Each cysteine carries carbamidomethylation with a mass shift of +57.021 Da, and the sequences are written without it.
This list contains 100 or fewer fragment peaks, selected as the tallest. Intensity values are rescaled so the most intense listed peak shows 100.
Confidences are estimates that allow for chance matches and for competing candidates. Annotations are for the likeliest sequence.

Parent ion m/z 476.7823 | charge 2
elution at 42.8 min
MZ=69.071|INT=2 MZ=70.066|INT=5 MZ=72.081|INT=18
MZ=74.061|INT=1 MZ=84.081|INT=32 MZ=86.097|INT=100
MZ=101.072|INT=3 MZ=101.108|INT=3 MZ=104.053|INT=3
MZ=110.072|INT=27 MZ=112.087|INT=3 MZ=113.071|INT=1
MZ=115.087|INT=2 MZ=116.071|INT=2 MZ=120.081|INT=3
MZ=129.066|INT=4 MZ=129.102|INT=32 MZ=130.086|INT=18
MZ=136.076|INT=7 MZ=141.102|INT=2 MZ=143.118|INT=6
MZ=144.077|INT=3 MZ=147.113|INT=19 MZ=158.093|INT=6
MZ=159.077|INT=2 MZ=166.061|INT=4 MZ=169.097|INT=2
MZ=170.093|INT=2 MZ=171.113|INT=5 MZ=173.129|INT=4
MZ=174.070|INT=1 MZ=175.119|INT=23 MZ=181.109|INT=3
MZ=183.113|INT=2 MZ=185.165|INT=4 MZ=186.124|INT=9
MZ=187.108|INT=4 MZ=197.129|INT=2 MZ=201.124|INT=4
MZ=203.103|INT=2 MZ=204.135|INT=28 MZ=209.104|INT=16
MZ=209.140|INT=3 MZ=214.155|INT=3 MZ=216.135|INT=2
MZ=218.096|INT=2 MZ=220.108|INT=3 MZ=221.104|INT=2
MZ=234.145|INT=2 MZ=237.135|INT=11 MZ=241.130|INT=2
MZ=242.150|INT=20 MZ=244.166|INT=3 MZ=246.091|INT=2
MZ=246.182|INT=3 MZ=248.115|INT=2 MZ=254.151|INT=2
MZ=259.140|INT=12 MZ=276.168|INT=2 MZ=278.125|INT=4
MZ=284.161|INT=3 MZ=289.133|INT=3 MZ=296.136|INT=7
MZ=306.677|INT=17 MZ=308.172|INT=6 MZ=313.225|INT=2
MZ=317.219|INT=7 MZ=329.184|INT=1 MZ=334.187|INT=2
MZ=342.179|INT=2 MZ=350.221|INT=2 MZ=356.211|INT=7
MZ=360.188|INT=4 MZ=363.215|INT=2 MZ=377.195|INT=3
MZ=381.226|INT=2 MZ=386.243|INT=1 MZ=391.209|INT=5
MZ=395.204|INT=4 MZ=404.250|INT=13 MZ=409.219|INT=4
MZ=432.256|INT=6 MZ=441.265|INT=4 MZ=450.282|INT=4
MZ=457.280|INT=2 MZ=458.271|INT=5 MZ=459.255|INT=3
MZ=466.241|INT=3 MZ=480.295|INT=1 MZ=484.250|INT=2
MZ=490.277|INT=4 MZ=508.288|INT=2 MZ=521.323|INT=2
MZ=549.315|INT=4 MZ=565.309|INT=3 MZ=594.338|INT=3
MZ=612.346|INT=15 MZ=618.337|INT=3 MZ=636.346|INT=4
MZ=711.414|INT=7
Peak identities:
86.097 → immonium L/I
129.102 → y1-H2O
84.081 → immonium K-NH3
204.135 → y2
110.072 → immonium H
242.150 → b3
147.113 → y1
72.081 → immonium V
130.086 → y1-NH3
306.677 → y6++
209.104 → int. HA
612.346 → y6
404.250 → y4
237.135 → int. VH
186.124 → y2-H2O
296.136 → int. HAS
356.211 → y7++
317.219 → y3
711.414 → y7
143.118 → int. GI-CO
308.172 → int. VHA
432.256 → y9-H2O++
171.113 → int. GI
549.315 → b6
201.124 → int. SI
395.204 → int. VHAS
173.129 → int. SI-CO
278.125 → int. HAS-H2O
187.108 → y2-NH3
636.346 → b7
441.265 → y9++
129.066 → b2
409.219 → int. HASI
181.109 → int. HA-CO
101.072 → a2
594.338 → y6-H2O
214.155 → a3
209.140 → int. VH-CO
618.337 → b7-H2O
101.108 → immonium K
183.113 → int. SI-H2O
457.280 → y5-H2O
350.221 → int. IVH
521.323 → a6
159.077 → int. AS
386.243 → y4-H2O
329.184 → int. ASIG
ID: AGIVHASIGK
How sure: confident, 99%
Bonds covered: 8 of 9

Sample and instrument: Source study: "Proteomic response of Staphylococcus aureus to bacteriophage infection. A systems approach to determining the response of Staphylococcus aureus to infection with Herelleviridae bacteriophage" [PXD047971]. Source species: Staphylococcus aureus. Recorded for this sample: strain: SA191REV (sequence type 239); material: cells; medium: LB. Protein cleavage by trypsin. Acquisition instrument: Q Exactive HF.